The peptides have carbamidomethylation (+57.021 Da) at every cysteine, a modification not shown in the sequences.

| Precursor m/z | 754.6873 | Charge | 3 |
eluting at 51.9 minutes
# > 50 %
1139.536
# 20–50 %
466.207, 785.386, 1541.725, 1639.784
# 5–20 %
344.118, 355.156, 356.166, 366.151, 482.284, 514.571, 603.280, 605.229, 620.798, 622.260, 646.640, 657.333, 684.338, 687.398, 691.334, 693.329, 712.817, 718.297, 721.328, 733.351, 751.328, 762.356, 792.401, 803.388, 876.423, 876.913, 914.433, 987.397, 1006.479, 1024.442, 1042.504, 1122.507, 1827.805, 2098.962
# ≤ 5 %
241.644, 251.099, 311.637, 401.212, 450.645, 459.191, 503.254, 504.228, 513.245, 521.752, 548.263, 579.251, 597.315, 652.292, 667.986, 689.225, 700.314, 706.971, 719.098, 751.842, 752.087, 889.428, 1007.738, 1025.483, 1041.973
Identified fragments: 482.284 y4 | 241.644 y4 2+ | 597.315 y5 +D | 684.338 y6 +S | 785.386 y7 +T | 914.433 y8 +E | 1042.504 y9 +Q | 521.752 y9 2+ | 1139.536 y10 +P | 620.798 y11 2+ +T | 1541.725 y14 +VDS | 1006.479 y18 2+ | 2098.962 y19 +S | 251.099 b2 +YS | 622.260 b5 +GWQ | 721.328 b6 +V | 1025.483 y9-NH3 | 513.245 y9-NH3 2+ | 1122.507 y10-NH3 | 712.817 y13-H2O 2+ | 762.356 y14-H2O 2+ | 876.423 y16-NH3 2+ | 605.229 b5-NH3 | 803.388 b7-NH3 | 693.329 a6
Best hit: YSGWQVVDSTPQETSDGLHR
Confidence: confident
Other possibilities: none close
Calculated mass: 2261.0349 Da | Precursor mass error: +2.3 ppm | Intensity explained: 54% | Bond coverage: 12 of 19 | Order not fixed by the main ion series: G3-Q5, V7-S9, G17-R20

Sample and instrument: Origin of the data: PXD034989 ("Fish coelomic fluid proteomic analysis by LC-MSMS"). Protease used: trypsin. Measurements were performed with timsTOF Pro as the instrument.